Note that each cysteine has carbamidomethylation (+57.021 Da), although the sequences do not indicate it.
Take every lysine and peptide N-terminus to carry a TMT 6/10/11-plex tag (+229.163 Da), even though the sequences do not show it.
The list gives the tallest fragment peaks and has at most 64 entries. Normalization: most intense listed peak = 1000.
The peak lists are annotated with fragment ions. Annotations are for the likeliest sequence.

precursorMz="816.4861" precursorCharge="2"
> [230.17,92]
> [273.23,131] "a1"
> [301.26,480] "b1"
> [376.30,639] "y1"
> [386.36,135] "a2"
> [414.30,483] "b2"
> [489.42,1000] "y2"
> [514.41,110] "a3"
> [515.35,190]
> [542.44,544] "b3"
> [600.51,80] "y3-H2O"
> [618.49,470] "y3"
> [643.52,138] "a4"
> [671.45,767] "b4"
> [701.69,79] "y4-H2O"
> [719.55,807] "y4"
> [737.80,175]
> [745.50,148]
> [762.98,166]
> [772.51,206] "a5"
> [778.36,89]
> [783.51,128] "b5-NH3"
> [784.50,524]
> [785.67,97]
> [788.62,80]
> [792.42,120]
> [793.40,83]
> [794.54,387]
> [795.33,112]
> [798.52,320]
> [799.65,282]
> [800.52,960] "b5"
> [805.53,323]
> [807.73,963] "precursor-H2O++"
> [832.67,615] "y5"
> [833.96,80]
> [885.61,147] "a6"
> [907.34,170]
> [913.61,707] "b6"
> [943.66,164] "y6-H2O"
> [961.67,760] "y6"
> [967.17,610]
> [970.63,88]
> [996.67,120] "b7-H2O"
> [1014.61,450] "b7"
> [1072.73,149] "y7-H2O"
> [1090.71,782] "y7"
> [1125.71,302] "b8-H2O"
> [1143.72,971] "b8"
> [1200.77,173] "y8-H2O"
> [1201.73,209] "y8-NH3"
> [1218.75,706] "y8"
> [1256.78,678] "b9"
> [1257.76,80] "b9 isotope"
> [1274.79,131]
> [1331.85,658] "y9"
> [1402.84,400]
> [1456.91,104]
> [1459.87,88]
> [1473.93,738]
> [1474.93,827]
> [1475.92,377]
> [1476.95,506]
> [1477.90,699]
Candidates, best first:
* ALQEELTELK, probability 0.99
Molecular formula: C67[13C]8H128N14[15N]2O23
Matched intensity: 66%
Cleavages seen: 9 of 9
Neutral mass: 1630.958 Da
Stretches of unproven order: none

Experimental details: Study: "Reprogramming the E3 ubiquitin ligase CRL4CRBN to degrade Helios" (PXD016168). The sample was prepared from Homo sapiens. Recorded for this sample: run type: fraction series; strain: Jurkat; material: cells; health: T-cell acute lymphoblastic leukemia cell line; time: 4 hours; tmt channels: vehicle (DMSO) x3, ALV1 1 µM, ALV2 1 µM; fraction: 19. The proteins were cleaved with trypsin. Acquired on Orbitrap Fusion Lumos with CID. Fragments were measured at unit resolution, so match them within 0.5 m/z.